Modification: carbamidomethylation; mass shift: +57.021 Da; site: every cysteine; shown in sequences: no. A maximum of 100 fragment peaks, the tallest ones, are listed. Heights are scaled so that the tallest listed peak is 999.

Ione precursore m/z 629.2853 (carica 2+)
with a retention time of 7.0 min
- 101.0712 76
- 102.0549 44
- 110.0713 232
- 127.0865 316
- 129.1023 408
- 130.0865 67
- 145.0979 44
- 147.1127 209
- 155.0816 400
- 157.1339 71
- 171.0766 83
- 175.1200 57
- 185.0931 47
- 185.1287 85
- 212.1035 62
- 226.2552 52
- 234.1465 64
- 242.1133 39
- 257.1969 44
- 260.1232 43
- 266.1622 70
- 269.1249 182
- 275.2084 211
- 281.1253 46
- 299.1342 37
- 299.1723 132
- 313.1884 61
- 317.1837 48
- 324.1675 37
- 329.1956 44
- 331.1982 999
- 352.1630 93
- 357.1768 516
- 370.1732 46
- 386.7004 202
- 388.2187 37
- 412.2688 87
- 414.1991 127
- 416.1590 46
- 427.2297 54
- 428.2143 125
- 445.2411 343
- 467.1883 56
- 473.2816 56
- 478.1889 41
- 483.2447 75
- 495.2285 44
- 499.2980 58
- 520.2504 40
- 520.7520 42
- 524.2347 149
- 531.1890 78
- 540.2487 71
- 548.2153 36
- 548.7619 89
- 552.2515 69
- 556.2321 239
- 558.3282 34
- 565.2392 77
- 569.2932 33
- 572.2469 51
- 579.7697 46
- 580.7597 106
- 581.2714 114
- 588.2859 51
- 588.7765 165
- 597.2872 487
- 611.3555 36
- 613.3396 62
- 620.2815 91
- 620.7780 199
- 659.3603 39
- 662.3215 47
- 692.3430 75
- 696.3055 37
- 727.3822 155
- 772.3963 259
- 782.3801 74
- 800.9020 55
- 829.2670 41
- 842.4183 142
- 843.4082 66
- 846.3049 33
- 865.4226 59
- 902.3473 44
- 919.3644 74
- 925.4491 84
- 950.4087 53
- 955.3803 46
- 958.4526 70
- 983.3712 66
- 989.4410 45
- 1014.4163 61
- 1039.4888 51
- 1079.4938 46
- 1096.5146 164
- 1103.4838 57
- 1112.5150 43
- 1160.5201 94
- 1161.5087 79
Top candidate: PGNM(ox)DNNSHKK
Confidence in the match: very strong, 99%
PTMs: oxidation on M4; Molecular formula: C49H80N18O19S; Monoisotopic mass: 1256.5568 Da; Mass error: -0.6 ppm; Explained intensity: 46%; Bonds covered: 10 of 10; Neutral mass: 1256.556 Da
Annotation: 147.1127 y(1), 275.2084 y(2), 412.2688 y(3), 499.2980 y(4), 613.3396 y(5), 727.3822 y(6), 842.4183 y(7), 989.4410 y(8), 495.2285 y(8)++, 1103.4838 y(9), 552.2515 y(9)++, 1160.5201 y(10), 580.7597 y(10)++, 155.0816 b(2), 269.1249 b(3), 416.1590 b(4), 531.1890 b(5), 846.3049 b(8), 983.3712 b(9), 556.2321 b(10)++, 129.1023 y(1)-H2O, 130.0865 y(1)-NH3, 257.1969 y(2)-H2O, 925.4491 y(8)-CH4SO, 1039.4888 y(9)-CH4SO, 520.2504 y(9)-CH4SO++, 1096.5146 y(10)-CH4SO, 548.7619 y(10)-CH4SO++, 572.2469 y(10)-NH3++, 352.1630 b(4)-CH4SO, 467.1883 b(5)-CH4SO, 829.2670 b(8)-NH3, 919.3644 b(9)-CH4SO, 127.0865 a(2), 597.2872 prec-CH4SO++, 620.2815 prec-H2O++, 620.7780 prec-NH3++, 110.0713 imm. H, 520.7520 y(9)-CH4SO++ iso1

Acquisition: For digestion, trypsin was used. Data acquired on Orbitrap Exploris 480.